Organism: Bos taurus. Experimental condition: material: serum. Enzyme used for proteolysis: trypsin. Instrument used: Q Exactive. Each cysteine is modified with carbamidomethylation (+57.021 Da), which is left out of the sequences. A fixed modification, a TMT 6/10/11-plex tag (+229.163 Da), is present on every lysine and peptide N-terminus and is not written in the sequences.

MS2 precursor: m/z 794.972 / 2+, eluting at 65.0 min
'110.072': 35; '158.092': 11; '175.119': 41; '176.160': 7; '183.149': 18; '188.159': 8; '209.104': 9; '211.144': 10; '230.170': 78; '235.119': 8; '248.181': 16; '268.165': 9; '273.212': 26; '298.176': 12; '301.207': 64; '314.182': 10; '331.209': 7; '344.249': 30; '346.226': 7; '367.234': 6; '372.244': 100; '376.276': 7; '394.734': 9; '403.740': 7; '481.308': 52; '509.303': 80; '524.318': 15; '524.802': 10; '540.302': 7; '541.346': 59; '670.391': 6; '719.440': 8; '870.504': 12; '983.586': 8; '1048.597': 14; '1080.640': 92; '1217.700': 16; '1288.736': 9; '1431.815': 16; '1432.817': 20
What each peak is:
110.072 → Imm-H
158.092 → y(1)-NH3
175.119 → y(1)
183.149 → internal PL-CO
209.104 → internal AH
211.144 → internal PL
230.170 → whole tag
235.119 → internal HP
268.165 → internal PIG
273.212 → a(1)
298.176 → internal PLS
301.207 → b(1)
314.182 → y(3)-NH3
331.209 → y(3)
344.249 → a(2)
367.234 → internal PIGV
372.244 → b(2)
394.734 → b(6)-H2O^2
403.740 → b(6)^2
481.308 → a(3)
509.303 → b(3)
524.318 → y(5)-NH3
524.802 → b(8)^2
540.302 → internal PLSIE
541.346 → y(5)
670.391 → y(6)
719.440 → b(5)
870.504 → y(8)
983.586 → y(9)
1048.597 → b(8)
1080.640 → y(10)
1217.700 → y(11)
1288.736 → y(12)
Proposed peptide: AAHPLSIEPIGVR (99%)
Monoisotopic mass: 1587.9300 Da | Share of listed intensity explained: 92% | Cleavages seen: 10 of 12 | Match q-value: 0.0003 | From protein: ferroxidase (CP, A0A3Q1NJB1) | Residues the ladder does not order: P9-I10, G11-V12